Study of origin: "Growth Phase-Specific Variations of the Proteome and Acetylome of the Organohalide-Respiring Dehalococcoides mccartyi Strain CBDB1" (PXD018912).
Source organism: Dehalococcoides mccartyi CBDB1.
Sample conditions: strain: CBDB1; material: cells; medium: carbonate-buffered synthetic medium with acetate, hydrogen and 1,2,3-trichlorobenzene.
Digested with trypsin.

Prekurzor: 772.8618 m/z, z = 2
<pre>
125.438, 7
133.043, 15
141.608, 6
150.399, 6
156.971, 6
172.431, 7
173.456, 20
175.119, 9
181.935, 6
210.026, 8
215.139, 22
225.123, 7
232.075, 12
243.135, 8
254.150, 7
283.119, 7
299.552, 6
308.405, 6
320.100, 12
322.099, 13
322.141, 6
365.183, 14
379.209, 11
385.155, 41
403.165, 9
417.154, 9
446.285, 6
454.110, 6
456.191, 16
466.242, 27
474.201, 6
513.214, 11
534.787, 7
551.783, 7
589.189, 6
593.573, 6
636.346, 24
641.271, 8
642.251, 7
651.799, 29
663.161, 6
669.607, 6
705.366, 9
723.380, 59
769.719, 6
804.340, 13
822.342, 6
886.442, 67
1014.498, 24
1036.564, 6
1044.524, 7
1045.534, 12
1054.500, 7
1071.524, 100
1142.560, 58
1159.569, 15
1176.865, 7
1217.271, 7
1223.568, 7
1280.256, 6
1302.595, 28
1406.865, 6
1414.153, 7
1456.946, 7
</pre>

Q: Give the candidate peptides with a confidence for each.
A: EIC[+57.0215]AGQYSGISGFR
Probability: 0.99
Alternatives: none in contention

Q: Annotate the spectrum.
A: y1 (175.119); y3 (379.209); y4 (466.242); y6 (636.346); y7 (723.380); y8 (886.442); y9 (1014.498); y10 (1071.524); y11 (1142.560); y12 (1302.595); y12^2 (651.799); b2 (243.135); b3 (403.165); b4 (474.201); b7 (822.342); y7-18 (705.366); y10-17 (1054.500); b2-18 (225.123); b3-18 (385.155); b4-18 (456.191); b5-18 (513.214); b6-18 (641.271); b6-17 (642.251); b7-18 (804.340); a2 (215.139); int(C[+57.0215]A) (232.075); int(C[+57.0215]AGQ) (417.154); Imm-C(cam) (133.043)

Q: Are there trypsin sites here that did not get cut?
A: None were missed.

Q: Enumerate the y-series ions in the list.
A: y1, y3, y4, y6, y7, y8, y9, y10, y11 and y12.

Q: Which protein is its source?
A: Citrate (Re)-synthase (cbdbA1708, P0DO96), residues 340 to 353.

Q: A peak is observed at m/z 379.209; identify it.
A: m/z: 379.209 | Ion: y3 | Description: the last 3 residues (GFR), charge 1+